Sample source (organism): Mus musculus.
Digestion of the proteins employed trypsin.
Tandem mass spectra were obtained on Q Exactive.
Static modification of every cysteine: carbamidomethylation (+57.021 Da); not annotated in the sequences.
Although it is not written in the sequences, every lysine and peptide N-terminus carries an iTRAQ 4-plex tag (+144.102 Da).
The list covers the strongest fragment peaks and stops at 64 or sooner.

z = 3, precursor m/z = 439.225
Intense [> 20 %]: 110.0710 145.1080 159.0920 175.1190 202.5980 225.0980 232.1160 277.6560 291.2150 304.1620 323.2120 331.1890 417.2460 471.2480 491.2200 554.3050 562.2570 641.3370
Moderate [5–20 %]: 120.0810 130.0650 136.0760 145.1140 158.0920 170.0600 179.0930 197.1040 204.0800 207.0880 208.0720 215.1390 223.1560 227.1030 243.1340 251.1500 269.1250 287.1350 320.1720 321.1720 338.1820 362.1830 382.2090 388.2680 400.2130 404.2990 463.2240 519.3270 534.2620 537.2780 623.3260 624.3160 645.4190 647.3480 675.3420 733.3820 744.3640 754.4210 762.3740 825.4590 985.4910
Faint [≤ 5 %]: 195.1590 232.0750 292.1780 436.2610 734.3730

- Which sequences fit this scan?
  WCALSHLER
Match confidence: 90%

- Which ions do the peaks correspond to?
  y1 175.12 | y2 304.16 | y3 417.25 | y4 554.31 | y4^2+ 277.66 | y5 641.34 | y5^2+ 321.17 | y6 754.42 | y7 825.46 | y8 985.49 | b1 331.19 | b2 491.22 | b3 562.26 | b4 675.34 | b5 762.37 | y1-NH3 158.09 | y2-NH3 287.14 | y4-NH3 537.28 | y5-H2O 623.33 | y5-NH3 624.32 | b5-H2O 744.36 | a2 463.22 | a3 534.26 | a4 647.35 | a5 734.37 | int(SH-CO) 197.10 | int(CA-CO) 204.08 | int(SH-H2O) 207.09 | int(LE-CO) 215.14 | int(HL-CO) 223.16 | int(SH) 225.10 | int(CA) 232.08 | int(LE) 243.13 | int(HL) 251.15 | int(LSH-H2O) 320.17 | int(LSH) 338.18 | H immonium 110.07 | W immonium 159.09 | tag ion 145.11

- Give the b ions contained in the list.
  b1, b2, b3, b4 and b5.

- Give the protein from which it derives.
  Serotransferrin (Tf, Q921I1), residues 362 to 370 (not unique: other genes encoding it, 1).

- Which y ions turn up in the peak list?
  y1, y2, y3, y4, y5, y6, y7 and y8.